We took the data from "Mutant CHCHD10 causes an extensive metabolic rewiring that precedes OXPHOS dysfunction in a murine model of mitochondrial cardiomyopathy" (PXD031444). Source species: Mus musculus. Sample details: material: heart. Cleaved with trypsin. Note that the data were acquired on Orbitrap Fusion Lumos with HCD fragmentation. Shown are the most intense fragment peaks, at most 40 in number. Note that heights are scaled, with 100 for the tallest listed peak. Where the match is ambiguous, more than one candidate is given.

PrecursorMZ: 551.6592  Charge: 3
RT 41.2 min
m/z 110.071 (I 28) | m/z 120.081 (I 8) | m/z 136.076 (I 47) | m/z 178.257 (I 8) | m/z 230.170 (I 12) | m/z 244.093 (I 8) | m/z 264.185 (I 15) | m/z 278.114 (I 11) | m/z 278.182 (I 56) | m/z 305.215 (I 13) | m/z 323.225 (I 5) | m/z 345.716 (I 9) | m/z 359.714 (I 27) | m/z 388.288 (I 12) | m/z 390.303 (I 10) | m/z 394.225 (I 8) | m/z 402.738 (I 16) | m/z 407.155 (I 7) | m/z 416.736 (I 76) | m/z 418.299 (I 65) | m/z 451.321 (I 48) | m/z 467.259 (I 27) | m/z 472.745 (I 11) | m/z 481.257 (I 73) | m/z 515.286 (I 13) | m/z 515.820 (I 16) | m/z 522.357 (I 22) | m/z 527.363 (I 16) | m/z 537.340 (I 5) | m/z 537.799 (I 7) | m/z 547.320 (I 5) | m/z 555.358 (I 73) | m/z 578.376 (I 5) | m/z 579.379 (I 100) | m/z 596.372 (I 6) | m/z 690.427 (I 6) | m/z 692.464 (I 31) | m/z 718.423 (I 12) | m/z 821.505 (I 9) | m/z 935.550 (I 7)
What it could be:
* (tmtpro)-LHYNELGAK(tmtpro) | 0.99
Mods: a TMTpro tag on the N-terminus and a TMTpro tag on K9 | Mass error: +0.9 ppm | Matched intensity: 82% | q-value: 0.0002 | From protein: Dystrophin (Dmd, P11531) | Protein positions: 1552-1560 | Stretches of unproven order: none
Peak labels: imm. H (110.071) | imm. Y (136.076) | NE internal (244.093) | YN internal (278.114) | b(2) 2+ (278.182) | cleaved tag (305.215) | b(3) 2+ (359.714) | a(1) (390.303) | YNE internal (407.155) | b(4) 2+ (416.736) | b(1) (418.299) | y(1) (451.321) | b(5)-NH3 2+ (472.745) | b(5) 2+ (481.257) | y(2) (522.357) | a(2) (527.363) | b(6) 2+ (537.799) | b(2) (555.358) | y(3) (579.379) | a(3) (690.427) | y(4) (692.464) | b(3) (718.423) | y(5) (821.505) | y(6) (935.550)